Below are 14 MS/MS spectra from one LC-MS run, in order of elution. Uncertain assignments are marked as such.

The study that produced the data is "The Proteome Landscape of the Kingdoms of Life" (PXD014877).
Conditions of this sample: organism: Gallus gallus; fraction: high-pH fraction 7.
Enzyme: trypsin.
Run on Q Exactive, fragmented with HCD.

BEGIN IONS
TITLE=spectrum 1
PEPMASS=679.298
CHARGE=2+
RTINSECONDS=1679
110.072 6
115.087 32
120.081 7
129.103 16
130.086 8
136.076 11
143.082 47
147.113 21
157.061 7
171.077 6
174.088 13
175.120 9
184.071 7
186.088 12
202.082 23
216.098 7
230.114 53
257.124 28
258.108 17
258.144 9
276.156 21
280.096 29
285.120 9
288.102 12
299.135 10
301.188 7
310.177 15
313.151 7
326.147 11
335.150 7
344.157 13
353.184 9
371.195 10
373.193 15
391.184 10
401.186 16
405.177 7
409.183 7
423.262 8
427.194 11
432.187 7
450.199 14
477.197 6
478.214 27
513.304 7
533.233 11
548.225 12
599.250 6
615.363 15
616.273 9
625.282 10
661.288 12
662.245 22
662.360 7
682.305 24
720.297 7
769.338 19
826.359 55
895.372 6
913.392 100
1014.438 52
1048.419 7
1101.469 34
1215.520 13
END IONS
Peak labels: 913.392 y9+ | 826.359 y8+ | 1014.438 y10+ | 143.082 b2+ | 1101.469 y11+ | 115.087 a2+ | 257.124 b3+ | 478.214 y4+ | 682.305 y6+ | 202.082 internal NS | 147.113 y1+ | 276.156 y2+ | 769.338 y7+ | 129.103 y1-H2O+ | 174.088 internal NS-CO | 344.157 b4+ | 1215.520 y12+ | 186.088 internal AN | 427.194 b5-H2O+ | 326.147 b4-H2O+ | 391.184 y3+ | 625.282 y5+ | 258.144 y2-H2O+ | 130.086 y1-NH3+ | 184.071 internal NS-H2O | 120.081 imm F | 599.250 y12-H2O++ | 895.372 y9-H2O+
Assignment: AANSTSGSGFSDEK
Est. probability: 0.99
Order not shown by the fragments: none

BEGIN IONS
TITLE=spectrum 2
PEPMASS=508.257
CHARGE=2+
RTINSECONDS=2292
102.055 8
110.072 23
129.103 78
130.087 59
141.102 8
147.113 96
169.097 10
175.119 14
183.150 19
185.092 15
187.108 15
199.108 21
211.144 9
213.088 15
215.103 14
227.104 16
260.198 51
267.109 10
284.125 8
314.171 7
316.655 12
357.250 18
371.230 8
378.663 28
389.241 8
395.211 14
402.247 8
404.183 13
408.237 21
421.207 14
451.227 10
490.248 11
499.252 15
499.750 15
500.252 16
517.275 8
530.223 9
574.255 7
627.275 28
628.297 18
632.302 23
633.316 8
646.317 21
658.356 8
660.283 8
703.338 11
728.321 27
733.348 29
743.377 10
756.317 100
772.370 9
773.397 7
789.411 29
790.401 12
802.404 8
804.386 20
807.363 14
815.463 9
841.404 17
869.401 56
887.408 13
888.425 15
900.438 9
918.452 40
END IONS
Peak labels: 756.317 b6+ | 147.113 y1+ | 129.103 y1-H2O+ | 130.087 y1-NH3+ | 869.401 b7+ | 260.198 y2+ | 918.452 y7+ | 789.411 y6+ | 627.275 b5+ | 378.663 b6++ | 728.321 a6+ | 199.108 a2+ | 841.404 a7+ | 227.104 b2+ | 500.252 parent-NH3++ isotope | 499.750 parent-NH3++ | 499.252 parent-H2O++ | 395.211 y6++ | 530.223 internal EERD | 900.438 y7-H2O+ | 389.241 y3+ | 102.055 imm E | 371.230 y3-H2O+
Assignment: PEERDELK
Est. probability: 0.98
Order not shown by the fragments: E3-D5

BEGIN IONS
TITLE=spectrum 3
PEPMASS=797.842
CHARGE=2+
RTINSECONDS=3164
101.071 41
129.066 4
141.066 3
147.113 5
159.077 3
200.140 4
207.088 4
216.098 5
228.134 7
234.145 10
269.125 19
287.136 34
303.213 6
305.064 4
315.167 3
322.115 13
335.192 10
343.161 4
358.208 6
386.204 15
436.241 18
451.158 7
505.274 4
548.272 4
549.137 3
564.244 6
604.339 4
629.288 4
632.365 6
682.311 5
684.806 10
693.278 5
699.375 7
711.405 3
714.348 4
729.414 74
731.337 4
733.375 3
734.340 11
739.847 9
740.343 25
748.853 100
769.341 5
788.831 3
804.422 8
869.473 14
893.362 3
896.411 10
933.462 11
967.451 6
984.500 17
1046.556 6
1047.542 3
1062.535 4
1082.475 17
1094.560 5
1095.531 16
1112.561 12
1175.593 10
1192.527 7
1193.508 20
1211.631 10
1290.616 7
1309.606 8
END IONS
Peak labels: 748.853 parent-H3PO4++ | 322.115 b3-H3PO4+ | 933.462 y8+ | 1175.593 y10+ | 804.422 y7+ | 1290.616 y11+ | 451.158 b4-H3PO4+ | 303.213 y2+ | 1046.556 y9+ | 564.244 b5-H3PO4+ | 693.278 b6-H3PO4+ | 147.113 y1+ | 604.339 y5+ | 714.348 y12++ | 305.064 b2+ | 505.274 y4+ | 207.088 b2-H3PO4+ | 733.375 y6+ | 893.362 b8-H3PO4+ | 549.137 b4+ | 788.831 parent-H2O++
Assignment: S(+79.97)HDELEAEVSDRK
Est. probability: 0.99
Order not shown by the fragments: S10-D11

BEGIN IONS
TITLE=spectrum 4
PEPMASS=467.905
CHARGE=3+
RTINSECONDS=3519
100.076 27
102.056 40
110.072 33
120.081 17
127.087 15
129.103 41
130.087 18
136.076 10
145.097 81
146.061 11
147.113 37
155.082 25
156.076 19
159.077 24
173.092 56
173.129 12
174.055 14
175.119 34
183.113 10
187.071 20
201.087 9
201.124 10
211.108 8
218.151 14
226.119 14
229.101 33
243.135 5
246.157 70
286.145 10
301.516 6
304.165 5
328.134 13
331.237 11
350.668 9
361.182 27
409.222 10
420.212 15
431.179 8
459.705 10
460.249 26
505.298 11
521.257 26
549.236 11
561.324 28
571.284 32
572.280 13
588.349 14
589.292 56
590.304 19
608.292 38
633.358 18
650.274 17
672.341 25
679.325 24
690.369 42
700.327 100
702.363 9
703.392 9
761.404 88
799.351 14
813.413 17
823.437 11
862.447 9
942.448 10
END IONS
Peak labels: 700.327 b5+ | 246.157 y2+ | 589.292 y5+ | 102.056 imm E | 175.119 y1+ | 571.284 b4+ | 361.182 y3+ | 521.257 b8++ | 460.249 y4+ | 813.413 b6+ | 286.145 b4++ | 942.448 b7+ | 350.668 b5++
Assignment: VREE(+57.02)EIEVDAR
Est. probability: 0.30
Other candidates: VRE(+57.02)EEIEVDAR 0.30; (+57.02)-VREEEIEVDAR 0.05; something else 0.35
The fragments leave the site open.

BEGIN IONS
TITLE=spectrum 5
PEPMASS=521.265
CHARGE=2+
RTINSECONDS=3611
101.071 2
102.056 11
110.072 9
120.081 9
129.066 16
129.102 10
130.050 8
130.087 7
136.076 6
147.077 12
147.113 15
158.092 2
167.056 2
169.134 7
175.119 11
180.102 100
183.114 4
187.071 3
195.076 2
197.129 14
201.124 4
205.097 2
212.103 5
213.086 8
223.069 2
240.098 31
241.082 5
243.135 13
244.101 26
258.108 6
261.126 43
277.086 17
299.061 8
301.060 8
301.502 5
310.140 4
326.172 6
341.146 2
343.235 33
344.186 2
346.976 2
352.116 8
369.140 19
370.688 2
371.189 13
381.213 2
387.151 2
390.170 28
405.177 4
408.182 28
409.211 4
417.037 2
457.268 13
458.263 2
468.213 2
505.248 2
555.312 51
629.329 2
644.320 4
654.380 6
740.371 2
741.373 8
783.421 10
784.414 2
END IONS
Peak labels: 555.312 y5+ | 343.235 y3+ | 240.098 b2-H2O+ | 369.140 b3-H2O+ | 147.113 y1+ | 102.056 a1+ | 783.421 y7+ | 129.102 y1-H2O+ | 130.087 y1-NH3+ | 654.380 y6+ | 326.172 internal EVP | 258.108 b2+ | 241.082 b2-NH3+ | 409.211 internal VPDP | 310.140 internal PDP | 387.151 b3+ | 458.263 y4+ | 101.071 imm Q | 468.213 b4-H2O+
Assignment: EQEVPDPVK isolated at M+1
Est. probability: 0.90
Order not shown by the fragments: E1-Q2, P7-V8

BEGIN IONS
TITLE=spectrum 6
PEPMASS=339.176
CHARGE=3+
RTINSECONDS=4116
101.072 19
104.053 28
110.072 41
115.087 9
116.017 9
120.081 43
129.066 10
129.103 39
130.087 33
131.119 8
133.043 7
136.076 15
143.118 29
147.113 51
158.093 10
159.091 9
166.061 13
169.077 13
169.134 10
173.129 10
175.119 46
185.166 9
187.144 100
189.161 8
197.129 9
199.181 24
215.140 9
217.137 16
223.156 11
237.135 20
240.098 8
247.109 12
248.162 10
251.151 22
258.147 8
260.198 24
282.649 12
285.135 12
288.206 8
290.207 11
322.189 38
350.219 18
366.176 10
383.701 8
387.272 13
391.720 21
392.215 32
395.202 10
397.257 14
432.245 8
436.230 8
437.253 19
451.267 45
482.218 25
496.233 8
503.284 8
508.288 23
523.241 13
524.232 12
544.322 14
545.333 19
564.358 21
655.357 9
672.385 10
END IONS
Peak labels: 175.119 y1+ | 120.081 imm F | 110.072 imm H | 322.189 y2+ | 482.218 y3+ | 237.135 b2+ | 437.253 b4+ | 350.219 b3+ | 158.093 y1-NH3+ | 133.043 imm C(cam)
Assignment: VHLSPC(+57.02)FR
Est. probability: 0.99
Order not shown by the fragments: V1-H2

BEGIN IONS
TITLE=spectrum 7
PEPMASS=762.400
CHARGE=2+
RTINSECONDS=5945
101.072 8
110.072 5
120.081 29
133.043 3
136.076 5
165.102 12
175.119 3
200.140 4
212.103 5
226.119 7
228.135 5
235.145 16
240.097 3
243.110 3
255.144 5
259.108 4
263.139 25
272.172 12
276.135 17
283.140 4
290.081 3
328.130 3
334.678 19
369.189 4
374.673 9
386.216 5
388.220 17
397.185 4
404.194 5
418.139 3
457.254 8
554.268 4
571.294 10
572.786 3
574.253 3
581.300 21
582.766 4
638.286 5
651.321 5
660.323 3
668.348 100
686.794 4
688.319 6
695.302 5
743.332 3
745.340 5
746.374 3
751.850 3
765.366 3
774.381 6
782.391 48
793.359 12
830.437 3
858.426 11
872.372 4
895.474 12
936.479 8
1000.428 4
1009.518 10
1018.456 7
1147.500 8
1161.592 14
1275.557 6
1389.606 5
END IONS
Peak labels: 120.081 imm F | 263.139 b2+ | 581.300 y12++ | 388.220 y4+ | 235.145 a2+ | 1161.592 y12+ | 101.072 imm Q | 936.479 y10+ | 136.076 imm Y | 283.140 internal PQG | 572.786 y12-NH3++
Assignment: YVVPQGSTGFVPSGK isolated at M+1
Est. probability: 0.55
Other candidates: something else 0.45

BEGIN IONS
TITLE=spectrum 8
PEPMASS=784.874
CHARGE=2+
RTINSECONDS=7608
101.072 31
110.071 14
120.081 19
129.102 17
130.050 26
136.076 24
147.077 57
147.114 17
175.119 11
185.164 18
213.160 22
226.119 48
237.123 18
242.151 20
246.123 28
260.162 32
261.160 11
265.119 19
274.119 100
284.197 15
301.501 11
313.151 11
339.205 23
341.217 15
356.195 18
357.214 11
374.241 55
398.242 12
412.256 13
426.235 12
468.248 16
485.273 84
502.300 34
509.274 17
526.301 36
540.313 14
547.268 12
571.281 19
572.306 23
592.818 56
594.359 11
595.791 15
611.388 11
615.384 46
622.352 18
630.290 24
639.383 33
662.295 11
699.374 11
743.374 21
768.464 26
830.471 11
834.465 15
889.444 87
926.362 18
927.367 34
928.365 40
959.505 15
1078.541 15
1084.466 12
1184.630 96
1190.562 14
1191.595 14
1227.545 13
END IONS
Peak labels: 889.444 y8+ | 485.273 y4+ | 147.077 y1+ | 260.162 y2+ | 101.072 imm Q | 130.050 y1-NH3+ | 136.076 imm Y | 630.290 internal PGYSPQ | 339.205 internal PQL | 572.306 y5+ | 242.151 y2-H2O+ | 120.081 imm F | 468.248 y4-NH3+ | 426.235 internal SPQL | 313.151 internal SPQ | 662.295 b6-H2O+
Assignment: FATSC(+57.02)IPGYSPQLQ
Est. probability: 0.90
Order not shown by the fragments: F1-I6, P7-Y9, P11-Q12

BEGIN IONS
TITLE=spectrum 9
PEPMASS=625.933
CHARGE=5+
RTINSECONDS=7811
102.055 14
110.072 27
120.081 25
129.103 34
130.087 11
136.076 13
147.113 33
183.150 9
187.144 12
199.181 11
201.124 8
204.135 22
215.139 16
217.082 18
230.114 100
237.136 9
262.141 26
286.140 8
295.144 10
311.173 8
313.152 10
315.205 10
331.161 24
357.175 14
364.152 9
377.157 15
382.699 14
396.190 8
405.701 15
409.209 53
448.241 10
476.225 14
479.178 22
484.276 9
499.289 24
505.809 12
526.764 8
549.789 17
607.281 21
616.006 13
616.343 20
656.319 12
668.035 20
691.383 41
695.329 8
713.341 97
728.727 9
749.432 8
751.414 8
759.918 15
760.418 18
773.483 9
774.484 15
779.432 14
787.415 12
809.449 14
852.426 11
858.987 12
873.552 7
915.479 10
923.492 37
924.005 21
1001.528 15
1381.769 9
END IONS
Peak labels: 713.341 b7+ | 691.383 y13++ | 923.492 b9+ | 129.103 y1-H2O+ | 147.113 y1+ | 110.072 imm H | 262.141 b5-H2O++ | 499.289 y5+ | 616.343 y17+++ isotope | 668.035 y19+++ | 760.418 y14++ isotope | 405.701 b8++ | 759.918 y14++ | 809.449 y15++ | 357.175 b7++ | 102.055 imm E | 616.006 y17+++ | 656.319 b6+ | 858.987 y16++ | 130.087 y1-NH3+ | 315.205 y3+ | 484.276 b4+ | 1381.769 y13+ | 237.136 b2-NH3+ | 526.764 b10++ | 286.140 internal GVE | 695.329 b7-H2O+ | 201.124 y2-NH3+ | 749.432 y7+
Assignment: RPVMGDGPLEAGVEVVHPGIVHEHIPSPAK isolated at M+1
Est. probability: 0.99
Order not shown by the fragments: R1-M4, G5-D6, G12-V13, P18-E23, H24-I25, P26-S27, P28-A29

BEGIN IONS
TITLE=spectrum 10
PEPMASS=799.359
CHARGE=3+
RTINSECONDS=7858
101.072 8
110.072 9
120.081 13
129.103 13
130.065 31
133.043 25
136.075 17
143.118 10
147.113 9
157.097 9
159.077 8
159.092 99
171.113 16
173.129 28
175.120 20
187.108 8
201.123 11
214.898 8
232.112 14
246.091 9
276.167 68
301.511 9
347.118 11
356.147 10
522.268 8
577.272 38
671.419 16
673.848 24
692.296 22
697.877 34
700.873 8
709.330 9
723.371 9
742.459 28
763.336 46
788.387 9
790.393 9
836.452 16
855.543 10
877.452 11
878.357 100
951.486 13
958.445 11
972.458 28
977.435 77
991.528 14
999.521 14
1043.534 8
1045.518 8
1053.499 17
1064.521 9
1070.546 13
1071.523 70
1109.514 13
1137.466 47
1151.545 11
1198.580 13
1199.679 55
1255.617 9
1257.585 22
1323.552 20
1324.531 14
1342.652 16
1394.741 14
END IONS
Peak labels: 878.357 y7+ | 159.092 imm W | 977.435 y8+ | 1071.523 b11+ | 276.167 y2+ | 1137.466 y9+ | 763.336 y6+ | 577.272 y4+ | 972.458 b10+ | 133.043 imm C(cam) | 692.296 y5+ | 1257.585 b12+ | 175.120 y1+ | 1323.552 y10+ | 1053.499 b11-H2O+ | 136.075 imm Y | 171.113 b2+ | 347.118 internal WC(+57.02) | 143.118 a2+ | 709.330 b13++ | 110.072 imm H | 159.077 internal GT | 1043.534 a11+
Assignment: LGTYNGHTGAVWC(+57.02)VDADWDTR isolated at M+2
Est. probability: 0.99
Order not shown by the fragments: L1-G2, T3-A10, W18-D19

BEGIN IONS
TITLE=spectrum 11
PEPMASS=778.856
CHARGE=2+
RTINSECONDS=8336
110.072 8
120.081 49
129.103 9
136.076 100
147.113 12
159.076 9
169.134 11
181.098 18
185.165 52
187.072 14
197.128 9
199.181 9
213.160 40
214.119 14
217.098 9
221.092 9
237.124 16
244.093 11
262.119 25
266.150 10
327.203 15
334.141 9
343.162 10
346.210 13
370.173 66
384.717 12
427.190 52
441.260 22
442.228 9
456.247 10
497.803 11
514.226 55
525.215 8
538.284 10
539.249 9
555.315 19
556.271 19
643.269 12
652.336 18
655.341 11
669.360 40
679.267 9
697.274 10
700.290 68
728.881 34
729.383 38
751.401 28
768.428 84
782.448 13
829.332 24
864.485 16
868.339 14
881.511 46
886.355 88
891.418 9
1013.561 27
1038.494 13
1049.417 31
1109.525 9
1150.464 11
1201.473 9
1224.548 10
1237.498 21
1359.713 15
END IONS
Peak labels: 120.081 imm F | 262.119 b2+ | 346.210 y3+ | 1038.494 y8+ | 147.113 y1+ | 1224.548 y10+ | 891.418 y7+ | 129.103 y1-H2O+ | 1109.525 y9+
Assignment: FNADAFE(+57.02)EMVAQK
Est. probability: 0.15
Other candidates: FNADAFEE(+57.02)MVAQK 0.15; FNADAFEEM(+57.02)VAQK 0.10; something else 0.60
The fragments leave the site open.

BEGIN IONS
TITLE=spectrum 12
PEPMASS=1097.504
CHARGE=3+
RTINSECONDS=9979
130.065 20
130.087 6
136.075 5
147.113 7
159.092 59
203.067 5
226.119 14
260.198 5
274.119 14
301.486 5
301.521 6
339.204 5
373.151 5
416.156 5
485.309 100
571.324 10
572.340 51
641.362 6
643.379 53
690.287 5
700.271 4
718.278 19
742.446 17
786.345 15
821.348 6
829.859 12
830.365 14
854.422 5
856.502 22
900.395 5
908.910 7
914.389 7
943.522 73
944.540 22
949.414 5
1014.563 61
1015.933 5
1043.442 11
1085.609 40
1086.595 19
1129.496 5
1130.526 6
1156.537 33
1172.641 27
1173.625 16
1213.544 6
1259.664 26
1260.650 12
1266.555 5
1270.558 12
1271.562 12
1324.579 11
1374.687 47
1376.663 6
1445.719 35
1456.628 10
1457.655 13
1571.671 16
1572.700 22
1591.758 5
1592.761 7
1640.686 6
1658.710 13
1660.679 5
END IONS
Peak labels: 485.309 y4+ | 943.522 y9+ | 1014.563 y10+ | 159.092 imm W | 643.379 y6+ | 572.340 y5+ | 1374.687 y14+ | 1085.609 y11+ | 1445.719 y15+ | 1156.537 b11+ | 1172.641 y12+ | 1259.664 y13+ | 856.502 y8+ | 718.278 b7+ | 742.446 y7+ | 1571.671 b15+ | 786.345 b15++ | 830.365 b16++ isotope | 274.119 internal SW | 226.119 internal PQ | 1658.710 b16+ | 1271.562 b13+ isotope | 1270.558 b13+ | 829.859 b16++ | 1043.442 b10+ | 1456.628 b14+ | 147.113 y1+ | 908.910 y18-NH3++ | 1213.544 b12+ | 1640.686 b16-H2O+ | 130.087 y1-NH3+ | 416.156 internal GGWD | 949.414 b18-H2O++ | 1015.933 b19++ | 1129.496 b22-H2O++ | 373.151 internal WAD | 690.287 a7+ | 339.204 internal PQL | 260.198 y2+ | 203.067 internal DS | 700.271 b7-H2O+
Assignment: MSSSTSHPDLLGGWDSWADSSAASNVASPQLK isolated at M+1
Est. probability: 0.99
Order not shown by the fragments: M1-H7, P8-L10, P29-Q30

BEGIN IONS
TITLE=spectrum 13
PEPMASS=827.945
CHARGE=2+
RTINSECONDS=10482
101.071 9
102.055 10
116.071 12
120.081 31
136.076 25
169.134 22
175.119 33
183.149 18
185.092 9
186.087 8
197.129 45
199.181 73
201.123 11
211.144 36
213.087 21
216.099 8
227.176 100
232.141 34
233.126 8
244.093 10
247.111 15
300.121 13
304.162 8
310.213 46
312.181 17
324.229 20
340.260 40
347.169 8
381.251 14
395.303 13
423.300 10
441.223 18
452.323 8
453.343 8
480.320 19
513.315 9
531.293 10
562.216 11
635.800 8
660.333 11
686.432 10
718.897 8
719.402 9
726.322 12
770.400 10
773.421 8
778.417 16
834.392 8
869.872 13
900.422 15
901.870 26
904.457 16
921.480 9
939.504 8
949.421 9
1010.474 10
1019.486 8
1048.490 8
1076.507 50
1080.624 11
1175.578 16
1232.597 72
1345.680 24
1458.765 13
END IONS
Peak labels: 1232.597 y12+ | 1076.507 y10+ | 310.213 b3+ | 197.129 b2+ | 232.141 y2+ | 175.119 y1+ | 1345.680 y13+ | 169.134 a2+ | 324.229 internal PLI | 480.320 b5+ | 778.417 y15++ | 1175.578 y11+ | 904.457 y8+ | 381.251 internal PLIG | 395.303 a4+ | 1458.765 y14+ | 660.333 y6+ | 423.300 b4+ | 102.055 imm E | 531.293 y5+ | 1019.486 y9+ | 773.421 y7+ | 452.323 a5+ | 347.169 y3+
Assignment: VPLIGVGDMIEAIN(+0.98)GR
Est. probability: 0.95
Order not shown by the fragments: A12-I13

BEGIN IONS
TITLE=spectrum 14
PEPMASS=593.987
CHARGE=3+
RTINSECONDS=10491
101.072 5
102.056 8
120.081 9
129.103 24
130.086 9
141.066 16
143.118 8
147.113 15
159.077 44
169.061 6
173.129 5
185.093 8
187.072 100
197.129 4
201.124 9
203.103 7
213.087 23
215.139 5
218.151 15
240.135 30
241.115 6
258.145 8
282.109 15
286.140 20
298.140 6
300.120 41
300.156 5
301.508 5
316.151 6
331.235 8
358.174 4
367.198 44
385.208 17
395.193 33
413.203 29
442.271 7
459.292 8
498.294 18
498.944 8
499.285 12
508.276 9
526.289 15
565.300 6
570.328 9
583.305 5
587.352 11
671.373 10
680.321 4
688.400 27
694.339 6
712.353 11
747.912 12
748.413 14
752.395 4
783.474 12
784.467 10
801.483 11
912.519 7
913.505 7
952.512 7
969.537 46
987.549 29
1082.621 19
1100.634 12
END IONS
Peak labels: none
Assignment: unknown